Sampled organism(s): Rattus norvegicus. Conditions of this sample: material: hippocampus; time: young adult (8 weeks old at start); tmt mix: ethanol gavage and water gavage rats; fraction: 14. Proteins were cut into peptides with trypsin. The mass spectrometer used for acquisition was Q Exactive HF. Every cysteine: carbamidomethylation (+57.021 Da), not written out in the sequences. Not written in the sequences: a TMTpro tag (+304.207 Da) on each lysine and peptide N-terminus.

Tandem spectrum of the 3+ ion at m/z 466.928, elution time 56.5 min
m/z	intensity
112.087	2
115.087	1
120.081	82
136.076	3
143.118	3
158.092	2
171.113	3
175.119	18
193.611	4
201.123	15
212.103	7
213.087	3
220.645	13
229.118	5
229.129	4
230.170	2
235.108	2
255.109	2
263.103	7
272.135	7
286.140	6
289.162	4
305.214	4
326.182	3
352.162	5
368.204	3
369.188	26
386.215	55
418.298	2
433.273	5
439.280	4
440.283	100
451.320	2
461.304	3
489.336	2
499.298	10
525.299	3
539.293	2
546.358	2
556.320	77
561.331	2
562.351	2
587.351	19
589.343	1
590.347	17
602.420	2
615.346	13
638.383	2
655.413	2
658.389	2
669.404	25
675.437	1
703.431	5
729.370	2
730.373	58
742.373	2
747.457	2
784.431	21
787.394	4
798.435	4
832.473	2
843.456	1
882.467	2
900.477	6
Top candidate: YFDLGLPNR
Confidence: 99%
Other possibilities: none in contention
Monoisotopic mass: 1397.7628 Da
Backbone bonds with an ion: 7 of 8
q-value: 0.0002
Organism: Rattus norvegicus
Residues the ladder does not order: Y1-F2
Peak assignments:
* 112.087 = R-17 immonium
* 120.081 = F immonium
* 136.076 = Y immonium
* 143.118 = int LG-28
* 158.092 = y1-17
* 171.113 = int LG
* 175.119 = y1
* 193.611 = y3^2
* 201.123 = int DL-28
* 212.103 = int PN
* 229.118 = int DL
* 235.108 = int FD-28
* 263.103 = int FD
* 272.135 = y2-17
* 286.140 = int DLG
* 289.162 = y2
* 305.214 = intact tag
* 368.204 = y3-18
* 369.188 = y3-17
* 386.215 = y3
* 440.283 = a1
* 499.298 = y4
* 539.293 = y5-17
* 556.320 = y5
* 587.351 = a2
* 615.346 = b2
* 669.404 = y6
* 730.373 = b3
* 784.431 = y7
* 843.456 = b4
* 882.467 = b5-18
* 900.477 = b5